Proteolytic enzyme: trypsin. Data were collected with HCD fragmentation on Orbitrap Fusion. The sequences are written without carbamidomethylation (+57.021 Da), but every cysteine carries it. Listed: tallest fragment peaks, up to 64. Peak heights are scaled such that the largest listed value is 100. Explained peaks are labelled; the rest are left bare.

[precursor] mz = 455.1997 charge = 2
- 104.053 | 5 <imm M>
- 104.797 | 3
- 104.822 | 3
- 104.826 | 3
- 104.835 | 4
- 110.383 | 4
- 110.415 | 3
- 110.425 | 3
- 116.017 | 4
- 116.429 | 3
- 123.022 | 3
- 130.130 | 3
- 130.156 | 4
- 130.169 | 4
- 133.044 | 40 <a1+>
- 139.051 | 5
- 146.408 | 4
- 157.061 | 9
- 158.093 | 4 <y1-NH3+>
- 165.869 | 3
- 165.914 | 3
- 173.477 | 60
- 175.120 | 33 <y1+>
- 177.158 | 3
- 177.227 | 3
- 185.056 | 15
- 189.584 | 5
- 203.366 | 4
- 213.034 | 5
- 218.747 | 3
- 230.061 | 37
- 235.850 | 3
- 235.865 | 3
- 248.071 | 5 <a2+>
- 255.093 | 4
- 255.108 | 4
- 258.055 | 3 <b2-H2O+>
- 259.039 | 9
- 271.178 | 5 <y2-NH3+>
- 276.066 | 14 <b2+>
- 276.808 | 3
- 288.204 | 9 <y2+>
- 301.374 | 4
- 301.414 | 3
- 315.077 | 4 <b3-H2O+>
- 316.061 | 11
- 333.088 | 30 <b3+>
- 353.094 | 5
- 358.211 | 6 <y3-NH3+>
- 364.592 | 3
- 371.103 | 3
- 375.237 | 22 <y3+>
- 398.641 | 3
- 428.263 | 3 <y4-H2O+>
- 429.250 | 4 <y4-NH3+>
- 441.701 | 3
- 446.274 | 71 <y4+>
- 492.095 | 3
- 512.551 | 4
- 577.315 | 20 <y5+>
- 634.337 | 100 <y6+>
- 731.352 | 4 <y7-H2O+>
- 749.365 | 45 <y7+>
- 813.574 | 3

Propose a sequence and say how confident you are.
1. CDGMASLR, probability 0.99

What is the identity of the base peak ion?
You are looking at y6+ at m/z 634.337, which corresponds to the last 6 residues (GMASLR), charge 1+.

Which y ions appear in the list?
y1, y2, y3, y4, y5, y6 and y7.

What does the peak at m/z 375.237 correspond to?
The identity of the m/z 375.237 peak is y3+: the last 3 residues (SLR), charge 1+.

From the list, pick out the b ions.
b2 and b3.